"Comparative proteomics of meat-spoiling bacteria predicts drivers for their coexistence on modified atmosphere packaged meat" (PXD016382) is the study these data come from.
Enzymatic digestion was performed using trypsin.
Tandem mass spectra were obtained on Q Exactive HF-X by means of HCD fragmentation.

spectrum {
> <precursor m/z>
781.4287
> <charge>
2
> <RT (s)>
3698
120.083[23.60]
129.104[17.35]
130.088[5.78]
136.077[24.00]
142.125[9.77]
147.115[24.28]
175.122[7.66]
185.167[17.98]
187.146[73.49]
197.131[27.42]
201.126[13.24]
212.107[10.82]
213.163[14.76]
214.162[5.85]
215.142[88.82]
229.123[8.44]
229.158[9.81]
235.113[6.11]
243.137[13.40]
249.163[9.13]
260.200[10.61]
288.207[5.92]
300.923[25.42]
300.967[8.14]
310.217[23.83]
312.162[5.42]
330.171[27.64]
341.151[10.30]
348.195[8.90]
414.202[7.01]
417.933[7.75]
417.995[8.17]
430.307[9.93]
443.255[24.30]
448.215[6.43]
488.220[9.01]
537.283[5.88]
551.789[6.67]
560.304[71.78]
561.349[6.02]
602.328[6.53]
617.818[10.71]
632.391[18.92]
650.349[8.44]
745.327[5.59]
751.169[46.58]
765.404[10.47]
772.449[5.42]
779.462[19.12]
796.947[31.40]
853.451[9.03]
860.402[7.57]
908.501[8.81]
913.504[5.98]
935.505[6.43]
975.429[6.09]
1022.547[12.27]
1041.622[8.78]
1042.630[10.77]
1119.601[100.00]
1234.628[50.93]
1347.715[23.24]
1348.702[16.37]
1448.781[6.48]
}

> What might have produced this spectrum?
ITIDPNEFAMGLIK (very strong)

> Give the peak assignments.
147.115 is y1 | 260.200 is y2 | 430.307 is y4 | 561.349 is y5 | 632.391 is y6 | 779.462 is y7 | 908.501 is y8 | 1022.547 is y9 | 1119.601 is y10 | 560.304 is y10++ | 1234.628 is y11 | 617.818 is y11++ | 1347.715 is y12 | 215.142 is b2 | 443.255 is b4 | 129.104 is y1-H2O | 130.088 is y1-NH3 | 551.789 is y10-NH3++ | 197.131 is b2-H2O | 310.217 is b3-H2O | 187.146 is a2 | 201.126 is int. ID-CO | 212.107 is int. PN | 229.123 is int. ID | 330.171 is int. TID | 341.151 is int. PNE | 488.220 is int. PNEF | 120.083 is imm(F)

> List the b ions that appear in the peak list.
b2 and b4.

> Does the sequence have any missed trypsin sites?
It has none.

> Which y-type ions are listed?
y1, y2, y4, y5, y6, y7, y8, y9, y10, y11 and y12.